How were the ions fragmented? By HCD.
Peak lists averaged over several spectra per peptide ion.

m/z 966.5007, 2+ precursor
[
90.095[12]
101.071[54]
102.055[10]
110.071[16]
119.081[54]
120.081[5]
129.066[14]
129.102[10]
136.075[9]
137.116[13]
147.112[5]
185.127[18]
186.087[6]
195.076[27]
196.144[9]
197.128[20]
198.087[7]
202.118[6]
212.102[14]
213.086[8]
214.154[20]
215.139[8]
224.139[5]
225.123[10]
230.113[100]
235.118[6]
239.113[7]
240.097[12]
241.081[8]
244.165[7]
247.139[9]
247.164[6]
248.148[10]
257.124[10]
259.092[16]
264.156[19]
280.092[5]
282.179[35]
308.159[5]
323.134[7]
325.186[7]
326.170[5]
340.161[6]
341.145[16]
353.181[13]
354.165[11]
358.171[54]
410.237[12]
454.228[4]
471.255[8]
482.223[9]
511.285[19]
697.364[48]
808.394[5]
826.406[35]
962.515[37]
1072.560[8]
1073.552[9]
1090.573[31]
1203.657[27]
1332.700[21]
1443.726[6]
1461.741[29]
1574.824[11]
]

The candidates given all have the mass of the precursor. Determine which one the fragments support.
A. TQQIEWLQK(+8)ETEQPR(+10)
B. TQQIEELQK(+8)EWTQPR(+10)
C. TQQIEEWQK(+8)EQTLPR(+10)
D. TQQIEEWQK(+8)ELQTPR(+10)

Best fit: B

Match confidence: 0.99
Peak labels: Q immonium 101.07; E immonium 102.06; y1+ 185.13; a2+ 202.12; b2-H2O+ 212.10; b2-NH3+ 213.09; b2+ 230.11; internal EE-H2O 241.08; internal QQ 257.12; internal EE 259.09; y2+ 282.18; b3-H2O+ 340.16; b3-NH3+ 341.15; b3+ 358.17; y3+ 410.24; b4-NH3+ 454.23; b4+ 471.26; y4+ 511.29; y5+ 697.36; y6-H2O+ 808.39; y6+ 826.41; y7+ 962.52; y8-H2O+ 1072.56; y8-NH3+ 1073.55; y8+ 1090.57; y9+ 1203.66; y10+ 1332.70; y11-H2O+ 1443.73; y11+ 1461.74; y12+ 1574.82